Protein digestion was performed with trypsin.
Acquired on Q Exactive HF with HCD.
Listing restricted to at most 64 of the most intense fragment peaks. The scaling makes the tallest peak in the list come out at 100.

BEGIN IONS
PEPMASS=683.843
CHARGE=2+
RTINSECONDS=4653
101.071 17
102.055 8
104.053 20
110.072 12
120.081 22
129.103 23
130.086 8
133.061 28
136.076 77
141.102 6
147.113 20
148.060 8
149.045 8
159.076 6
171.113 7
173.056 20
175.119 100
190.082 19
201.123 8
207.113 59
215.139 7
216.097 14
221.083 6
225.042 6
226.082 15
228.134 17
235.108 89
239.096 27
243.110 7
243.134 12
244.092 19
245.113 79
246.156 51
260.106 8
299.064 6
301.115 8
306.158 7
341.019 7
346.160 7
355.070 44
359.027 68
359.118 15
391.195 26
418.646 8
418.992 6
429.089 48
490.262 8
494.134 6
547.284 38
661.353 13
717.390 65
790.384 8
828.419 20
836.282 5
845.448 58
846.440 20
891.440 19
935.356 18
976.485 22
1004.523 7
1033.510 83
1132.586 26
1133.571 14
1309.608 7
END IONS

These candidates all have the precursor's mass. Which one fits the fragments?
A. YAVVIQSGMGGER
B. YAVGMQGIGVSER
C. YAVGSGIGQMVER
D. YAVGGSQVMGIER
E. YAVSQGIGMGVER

Candidate B: YAVGMQGIGVSER.

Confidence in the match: 0.99
Fragment matches: 175.119 (y_1), 235.108 (b_2), 1033.510 (y_10), 136.076 (Imm-Y), 717.390 (y_7), 207.113 (a_2), 845.448 (y_8), 547.284 (y_5), 1132.586 (y_11), 391.195 (b_4), 976.485 (b_10), 104.053 (Imm-M), 828.419 (y_8-17), 228.134 (internal-AVG), 101.071 (Imm-Q), 260.106 (internal-MQ), 102.055 (Imm-E), 490.262 (y_4), 171.113 (internal-AV)